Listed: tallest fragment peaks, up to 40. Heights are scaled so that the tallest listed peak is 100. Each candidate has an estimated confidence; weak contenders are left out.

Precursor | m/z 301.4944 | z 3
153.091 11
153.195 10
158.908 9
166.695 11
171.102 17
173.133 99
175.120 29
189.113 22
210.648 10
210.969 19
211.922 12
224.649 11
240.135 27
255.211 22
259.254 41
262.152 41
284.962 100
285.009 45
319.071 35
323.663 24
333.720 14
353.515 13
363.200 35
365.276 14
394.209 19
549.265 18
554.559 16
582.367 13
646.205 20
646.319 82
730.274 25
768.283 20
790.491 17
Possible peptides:
  QKPGETSR, 99%
PTMs: none
Formula: C36H63N13O14
Monoisotopic mass: 901.4617 Da
Mass error: -0.4 ppm
Bonds covered: 5 of 7
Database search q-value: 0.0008
Precursor neutral mass: 901.461 Da
Residues the ladder does not order: Q1-K2, G4-E5
Peaks accounted for: y1 175.120, b2-NH3 240.135, y2 262.152, y6^2 323.663, y3 363.200, b4-NH3 394.209, y5 549.265, y6 646.319

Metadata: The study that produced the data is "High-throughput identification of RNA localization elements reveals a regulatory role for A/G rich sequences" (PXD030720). Species: Mus musculus. Sample conditions: material: RNA pull-down eluate from differentiated neuronal cell lysate; extract: desthiobiotinylated RNA affinity purification. Peptides were generated by digestion with trypsin. The mass spectrometer was Q Exactive HF. Note that fragments of known charge are reported as if singly charged.